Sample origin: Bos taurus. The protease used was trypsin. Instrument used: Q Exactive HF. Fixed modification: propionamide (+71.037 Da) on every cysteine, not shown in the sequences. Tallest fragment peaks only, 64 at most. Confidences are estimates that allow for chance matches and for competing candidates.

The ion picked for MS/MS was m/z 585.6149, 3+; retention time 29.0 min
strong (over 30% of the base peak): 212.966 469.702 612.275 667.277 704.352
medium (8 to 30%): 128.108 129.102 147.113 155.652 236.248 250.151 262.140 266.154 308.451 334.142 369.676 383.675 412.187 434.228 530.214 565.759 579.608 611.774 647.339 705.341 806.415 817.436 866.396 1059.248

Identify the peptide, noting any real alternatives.
DEERHVGDLGNVTADK (99%)

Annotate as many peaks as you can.
y1-H2O = 129.102, y1 = 147.113, y2 = 262.140, b5^2+ = 334.142, b6^2+ = 383.675, b7^2+ = 412.187, y4 = 434.228, b8^2+ = 469.702, b4 = 530.214, prec-H2O^3+ = 579.608, b11^2+ = 611.774, y6 = 647.339, b5 = 667.277, y7 = 704.352, y8 = 817.436

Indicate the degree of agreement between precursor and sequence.
The calculated m/z comes out at 585.6150, for an error of -0.1 ppm.

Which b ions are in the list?
b4, b5, b6, b7, b8 and b11.

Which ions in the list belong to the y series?
y1, y2, y4, y6, y7 and y8.

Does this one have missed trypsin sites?
Yes, 1; the enzyme did not cut after R4.